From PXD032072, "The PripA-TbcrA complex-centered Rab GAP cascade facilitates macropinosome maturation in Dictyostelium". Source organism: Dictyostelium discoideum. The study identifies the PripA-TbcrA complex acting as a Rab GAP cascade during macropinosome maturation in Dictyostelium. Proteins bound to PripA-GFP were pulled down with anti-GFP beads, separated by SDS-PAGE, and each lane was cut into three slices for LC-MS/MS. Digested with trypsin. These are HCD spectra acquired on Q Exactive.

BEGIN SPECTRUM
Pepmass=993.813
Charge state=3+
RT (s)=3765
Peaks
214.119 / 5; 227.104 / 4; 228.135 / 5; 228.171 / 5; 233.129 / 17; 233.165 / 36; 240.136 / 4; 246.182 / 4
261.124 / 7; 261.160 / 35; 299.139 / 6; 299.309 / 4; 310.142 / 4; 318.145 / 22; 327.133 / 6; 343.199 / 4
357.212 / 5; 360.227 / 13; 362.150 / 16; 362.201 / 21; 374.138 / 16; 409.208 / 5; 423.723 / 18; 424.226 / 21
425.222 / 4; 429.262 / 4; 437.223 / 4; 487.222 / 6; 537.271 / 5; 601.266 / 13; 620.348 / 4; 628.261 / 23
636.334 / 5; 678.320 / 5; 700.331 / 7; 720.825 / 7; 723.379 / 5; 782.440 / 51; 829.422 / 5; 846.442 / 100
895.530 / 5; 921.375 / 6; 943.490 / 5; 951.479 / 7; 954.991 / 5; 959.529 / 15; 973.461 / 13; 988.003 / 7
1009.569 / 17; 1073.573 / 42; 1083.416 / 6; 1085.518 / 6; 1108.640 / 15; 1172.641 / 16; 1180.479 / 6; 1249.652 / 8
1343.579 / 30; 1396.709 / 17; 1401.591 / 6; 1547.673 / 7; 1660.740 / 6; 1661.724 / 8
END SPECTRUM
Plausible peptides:
1. LFYYEKEGD[-18.0106]SEPYGFVNLPEM[+15.9949]INVK (0.65)
2. LFYYEKEGDS[-18.0106]EPYGFVNLPEM[+15.9949]INVK (0.10)
3. LFYYEKEGDSE[-18.0106]PYGFVNLPEM[+15.9949]INVK (0.10)
The peaks do not settle the modification site.
Fragment matches (top candidate): 846.44 is y_7; 782.44 is y_7-CH4SO; 1073.57 is y_9; 233.17 is a_2; 261.16 is b_2; 1343.58 is b_11; 318.15 is int PYG; 424.23 is b_3; 423.72 is y_7++; 1009.57 is y_9-CH4SO; 233.13 is int PY-CO; 374.14 is int PEM[+15.9949]; 1172.64 is y_10; 1108.64 is y_10-CH4SO; 959.53 is y_8; 973.46 is b_7; 360.23 is y_3; 601.27 is int PEM[+15.9949]IN; 720.83 is b_12++; 261.12 is int PY; 299.14 is int YY-CO; 1660.74 is b_14; 487.22 is int LPEM[+15.9949]; 327.13 is int YY; 228.14 is int NL; 214.12 is int VN; 829.42 is y_7-NH3; 895.53 is y_8-CH4SO; 228.17 is y_2-H2O; 343.20 is y_3-NH3; 620.35 is y_5; 227.10 is int EP; 246.18 is y_2